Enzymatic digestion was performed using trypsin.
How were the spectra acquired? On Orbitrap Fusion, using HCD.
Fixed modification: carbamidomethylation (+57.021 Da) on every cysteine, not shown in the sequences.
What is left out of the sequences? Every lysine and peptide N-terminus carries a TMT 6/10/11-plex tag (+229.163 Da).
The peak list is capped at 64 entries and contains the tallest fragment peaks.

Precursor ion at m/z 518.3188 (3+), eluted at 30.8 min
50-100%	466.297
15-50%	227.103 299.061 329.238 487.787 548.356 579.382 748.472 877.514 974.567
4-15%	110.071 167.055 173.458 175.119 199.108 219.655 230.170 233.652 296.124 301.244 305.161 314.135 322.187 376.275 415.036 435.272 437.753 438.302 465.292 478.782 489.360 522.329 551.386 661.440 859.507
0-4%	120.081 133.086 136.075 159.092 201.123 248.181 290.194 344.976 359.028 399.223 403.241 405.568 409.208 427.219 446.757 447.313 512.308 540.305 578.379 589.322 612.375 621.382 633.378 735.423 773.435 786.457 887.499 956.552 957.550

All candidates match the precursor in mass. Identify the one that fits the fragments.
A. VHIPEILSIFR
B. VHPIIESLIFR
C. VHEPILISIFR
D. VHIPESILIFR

D, i.e. VHIPESILIFR.

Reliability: 99%
Fragment ions: [(110.07, "Imm-H"), (120.08, "Imm-F"), (175.12, "y1"), (199.11, "internal PE-CO"), (201.12, "internal SI"), (227.10, "internal PE"), (230.17, "intact tag"), (233.65, "b2^2"), (290.19, "b3^2"), (296.12, "internal PES-H2O"), (301.24, "a1"), (305.16, "y2-NH3"), (314.14, "internal PES"), (322.19, "y2"), (329.24, "b1"), (403.24, "b5^2"), (427.22, "internal IPES"), (435.27, "y3"), (437.75, "b6-H2O^2"), (438.30, "a2"), (446.76, "b6^2"), (466.30, "b2"), (478.78, "y8-H2O^2"), (487.79, "y8^2"), (540.31, "internal PESIL"), (548.36, "y4"), (551.39, "a3"), (579.38, "b3"), (661.44, "y5"), (748.47, "y6"), (859.51, "y7-H2O"), (877.51, "y7"), (956.55, "y8-H2O"), (957.55, "y8-H2O+i"), (974.57, "y8")]